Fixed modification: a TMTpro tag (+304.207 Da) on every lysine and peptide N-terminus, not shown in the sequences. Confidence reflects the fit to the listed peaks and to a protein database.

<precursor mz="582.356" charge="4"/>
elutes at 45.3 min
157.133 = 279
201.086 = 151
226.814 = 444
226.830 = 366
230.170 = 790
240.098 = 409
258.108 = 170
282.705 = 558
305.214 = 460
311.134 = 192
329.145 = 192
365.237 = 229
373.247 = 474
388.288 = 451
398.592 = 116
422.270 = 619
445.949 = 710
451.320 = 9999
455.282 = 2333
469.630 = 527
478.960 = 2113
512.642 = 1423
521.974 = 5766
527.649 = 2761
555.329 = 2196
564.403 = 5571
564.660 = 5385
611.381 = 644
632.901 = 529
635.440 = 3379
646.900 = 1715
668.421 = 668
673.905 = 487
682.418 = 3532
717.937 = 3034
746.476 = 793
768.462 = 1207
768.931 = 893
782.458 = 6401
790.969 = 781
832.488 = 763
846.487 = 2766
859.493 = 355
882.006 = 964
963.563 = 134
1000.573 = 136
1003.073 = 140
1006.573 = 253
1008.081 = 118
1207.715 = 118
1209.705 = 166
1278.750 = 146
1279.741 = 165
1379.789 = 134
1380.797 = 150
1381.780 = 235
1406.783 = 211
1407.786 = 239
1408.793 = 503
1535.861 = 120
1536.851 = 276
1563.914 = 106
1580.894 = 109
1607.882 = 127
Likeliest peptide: RKAEQAAAEQALK, probability 99%
Modifications: only the fixed ones
Calculated mass: 2325.3950 Da
Share of listed intensity explained: 74%
Bonds covered: 9 of 12
Neutral mass: 2325.395 Da
Stretches of unproven order: R1-E4
Ions assigned: 451.320: y1 +K, 564.403: y2 +L, 282.705: y2++, 635.440: y3 +A, 365.237: b4+++, 611.381: b5++ +Q, 646.900: b6++ +A, 682.418: b7++ +A, 455.282: b7+++, 717.937: b8++ +A, 478.960: b8+++, 1563.914: b9 +E, 782.458: b9++, 521.974: b9+++, 846.487: b10++ +Q, 564.660: b10+++, 882.006: b11++ +A, 746.476: y4-NH3, 673.905: b7-NH3++, 201.086: int. AE, 240.098: int. EQ-H2O, 258.108: int. EQ, 311.134: int. AEQ-H2O, 329.145: int. AEQ, 305.214: tag ion

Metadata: Enzyme used for proteolysis: trypsin. Note that the instrument was Orbitrap Fusion Lumos.